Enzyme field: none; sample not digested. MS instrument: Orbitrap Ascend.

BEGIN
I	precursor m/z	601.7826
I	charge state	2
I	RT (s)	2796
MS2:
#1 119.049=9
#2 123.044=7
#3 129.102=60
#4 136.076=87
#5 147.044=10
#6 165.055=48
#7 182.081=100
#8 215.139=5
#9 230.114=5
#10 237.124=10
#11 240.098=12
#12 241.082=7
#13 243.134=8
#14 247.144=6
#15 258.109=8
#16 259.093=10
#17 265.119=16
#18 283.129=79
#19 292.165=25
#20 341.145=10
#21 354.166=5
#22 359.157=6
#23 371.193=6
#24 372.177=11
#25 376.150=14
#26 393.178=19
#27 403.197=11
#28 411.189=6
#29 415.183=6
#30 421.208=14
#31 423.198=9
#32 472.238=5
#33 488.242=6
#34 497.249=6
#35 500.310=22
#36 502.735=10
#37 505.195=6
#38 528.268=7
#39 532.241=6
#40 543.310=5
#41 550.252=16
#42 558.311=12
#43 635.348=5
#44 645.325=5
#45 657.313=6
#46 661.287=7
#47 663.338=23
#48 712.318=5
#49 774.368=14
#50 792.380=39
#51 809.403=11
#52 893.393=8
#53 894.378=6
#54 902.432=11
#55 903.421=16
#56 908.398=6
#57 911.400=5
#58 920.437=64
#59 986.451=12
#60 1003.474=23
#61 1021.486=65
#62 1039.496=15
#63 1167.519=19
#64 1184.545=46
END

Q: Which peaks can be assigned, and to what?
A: 182.081 y1 +Y; 283.129 y2 +T; 411.189 y3 +Q; 911.400 y7; 1039.496 y8 +K; 292.165 b2 +YK; 421.208 b3 +E; 550.252 b4 +E; 663.338 b5 +L; 792.380 b6 +E; 920.437 b7 +Q; 1021.486 b8 +T; 265.119 y2-H2O; 393.178 y3-H2O; 893.393 y7-H2O; 894.378 y7-NH3; 403.197 b3-H2O; 532.241 b4-H2O; 645.325 b5-H2O; 774.368 b6-H2O; 902.432 b7-H2O; 1003.474 b8-H2O; 502.735 b8-NH3 2+; 215.139 int EL-CO; 230.114 int QT; 240.098 int EQ-H2O; 241.082 int EE-H2O; 243.134 int EL; 258.109 int EQ; 259.093 int EE; 341.145 int EQT-H2O; 354.166 int EEL-H2O; 359.157 int EQT; 371.193 int LEQ; 372.177 int EEL; 472.238 int LEQT; 136.076 immonium Y

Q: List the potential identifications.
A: YKEELEQTY - 0.99

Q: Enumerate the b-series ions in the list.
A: b2, b3, b4, b5, b6, b7 and b8.

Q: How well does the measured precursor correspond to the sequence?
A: Error +0.3 ppm vs. calculated m/z 601.7824.

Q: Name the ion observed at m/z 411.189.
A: m/z 411.189 is due to y3, that is, the last 3 residues (QTY), charge 1+.